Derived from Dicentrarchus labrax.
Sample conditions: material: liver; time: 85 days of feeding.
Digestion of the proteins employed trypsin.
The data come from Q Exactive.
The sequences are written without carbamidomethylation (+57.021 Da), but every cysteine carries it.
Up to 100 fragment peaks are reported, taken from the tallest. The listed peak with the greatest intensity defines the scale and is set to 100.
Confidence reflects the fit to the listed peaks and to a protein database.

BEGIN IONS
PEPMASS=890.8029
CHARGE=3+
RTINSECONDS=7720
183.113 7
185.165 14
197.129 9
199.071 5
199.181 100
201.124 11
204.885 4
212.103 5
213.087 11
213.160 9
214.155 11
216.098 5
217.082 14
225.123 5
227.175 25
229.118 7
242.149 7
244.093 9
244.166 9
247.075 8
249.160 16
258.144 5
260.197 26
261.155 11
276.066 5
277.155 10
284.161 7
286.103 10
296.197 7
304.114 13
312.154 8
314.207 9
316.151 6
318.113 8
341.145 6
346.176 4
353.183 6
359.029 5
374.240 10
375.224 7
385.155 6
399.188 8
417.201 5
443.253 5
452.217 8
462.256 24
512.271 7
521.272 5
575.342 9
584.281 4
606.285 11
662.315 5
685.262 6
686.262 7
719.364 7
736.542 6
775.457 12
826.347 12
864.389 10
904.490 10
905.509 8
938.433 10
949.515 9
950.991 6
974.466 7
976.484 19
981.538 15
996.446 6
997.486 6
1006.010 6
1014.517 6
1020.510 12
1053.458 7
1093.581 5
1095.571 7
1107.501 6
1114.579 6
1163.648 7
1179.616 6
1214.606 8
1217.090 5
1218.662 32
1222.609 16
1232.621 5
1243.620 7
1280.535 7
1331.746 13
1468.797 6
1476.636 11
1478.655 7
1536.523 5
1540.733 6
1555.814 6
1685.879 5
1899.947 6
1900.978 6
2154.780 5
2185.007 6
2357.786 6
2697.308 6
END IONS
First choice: IISESIQTNESHISNLESIISDLK (prob. 99%)
Calculated mass: 2669.3760 Da | Bond coverage: 15 of 23 | Protein match: Golgin A4 (golga4, A0A8C4GN50) | Taxon: Dicentrarchus labrax | Precursor neutral mass: 2669.387 Da
Fragment matches:
260.197  y2+
375.224  y3+
462.256  y4+
575.342  y5+
775.457  y7+
904.490  y8+
1218.662  y11+
1331.746  y12+
1468.797  y13+
1555.814  y14+
1899.947  y17+
1014.517  y18++
1114.579  y20++
1222.609  y22++
227.175  b2+
314.207  b3+
443.253  b4+
1006.010  y18-NH3++
296.197  b3-H2O+
512.271  b5-H2O+
199.181  a2+
286.103  SES-H2O internal
304.114  SES internal
316.151  ISD internal
417.201  ISES internal